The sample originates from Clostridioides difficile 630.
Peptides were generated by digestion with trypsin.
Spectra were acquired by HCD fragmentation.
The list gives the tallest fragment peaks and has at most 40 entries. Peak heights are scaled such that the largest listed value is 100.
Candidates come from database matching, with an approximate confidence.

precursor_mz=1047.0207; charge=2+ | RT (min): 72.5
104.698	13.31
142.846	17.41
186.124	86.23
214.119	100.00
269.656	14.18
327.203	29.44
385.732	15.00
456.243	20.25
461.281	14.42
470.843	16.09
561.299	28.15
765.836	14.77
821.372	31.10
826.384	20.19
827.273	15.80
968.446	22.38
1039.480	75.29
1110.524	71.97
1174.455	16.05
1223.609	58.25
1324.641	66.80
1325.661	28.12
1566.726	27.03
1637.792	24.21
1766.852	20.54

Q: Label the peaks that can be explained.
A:
561.299,y5
821.372,y7
968.446,y8
1039.480,y9
1110.524,y10
1223.609,y11
1324.641,y12
1637.792,y15
1766.852,y16
214.119,b2
327.203,b3
456.243,b4
186.124,a2

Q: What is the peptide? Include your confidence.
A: NVIEANQTLAAFMEGSLER
Assignment confidence: 99%
Not ruled out: none found

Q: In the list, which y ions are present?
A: y5, y7, y8, y9, y10, y11, y12, y15 and y16.

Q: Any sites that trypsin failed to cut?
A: None.